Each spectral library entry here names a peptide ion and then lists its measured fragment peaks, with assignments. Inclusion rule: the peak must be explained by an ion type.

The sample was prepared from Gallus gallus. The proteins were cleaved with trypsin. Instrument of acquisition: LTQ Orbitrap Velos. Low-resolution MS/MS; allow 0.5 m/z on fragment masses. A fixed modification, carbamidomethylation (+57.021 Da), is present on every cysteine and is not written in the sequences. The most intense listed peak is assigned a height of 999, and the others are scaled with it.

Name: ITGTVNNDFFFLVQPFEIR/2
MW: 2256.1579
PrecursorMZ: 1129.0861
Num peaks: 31
661.50 996 y5
662.42 264 y5 13C
771.50 171 y6-H2O
772.52 334 y6-NH3
773.51 95 y6-NH3 13C
789.53 999 y6
790.55 338 y6 13C
888.61 449 y7
889.63 150 y7 13C
1001.76 435 y8
1002.81 159 y8 13C
1091.73 73 b10-H2O
1092.71 95 b10-NH3
1148.83 385 y9
1149.81 267 y9 13C
1238.77 72 b11-H2O
1239.72 93 b11-NH3
1295.87 258 y10
1296.91 202 y10 13C
1351.85 92 b12-H2O
1442.97 155 y11
1443.95 110 y11 13C
1468.89 216 b13
1469.91 217 b13 13C
1557.98 77 y12
1578.94 82 b14-H2O
1579.96 128 b14-NH3
1597.00 207 b14
1598.01 181 b14 13C
1786.08 111 y14
1787.04 117 y14 13C
Estimated probability: 99%

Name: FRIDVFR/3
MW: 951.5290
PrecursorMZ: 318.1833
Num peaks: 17
120.02 216 imm. F
175.07 140 y1
211.10 133 y3^2
266.75 701 b4^2
268.71 31 y4^2
287.12 274 b2-NH3
322.20 999 y2
325.28 31 y5^2
403.42 336 y6^2
417.25 80 b3
421.29 361 y3
422.25 76 y3 13C
514.32 30 b4-H2O
532.35 430 b4
533.33 118 b4 13C
536.40 73 y4
631.40 47 b5
Estimated probability: 99%

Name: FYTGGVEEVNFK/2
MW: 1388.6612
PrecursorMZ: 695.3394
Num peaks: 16
283.04 550 a2
311.24 352 b2
408.19 210 y3
507.24 219 y4
540.30 350 y10^2
607.24 292 b6-H2O
608.38 147 b6-H2O 13C
636.35 303 y5
765.45 836 y6
766.62 386 y6 13C
864.49 261 y7
921.49 234 y8
978.71 564 y9
979.69 272 y9 13C
1079.59 999 y10
1080.58 531 y10 13C
Estimated probability: 99%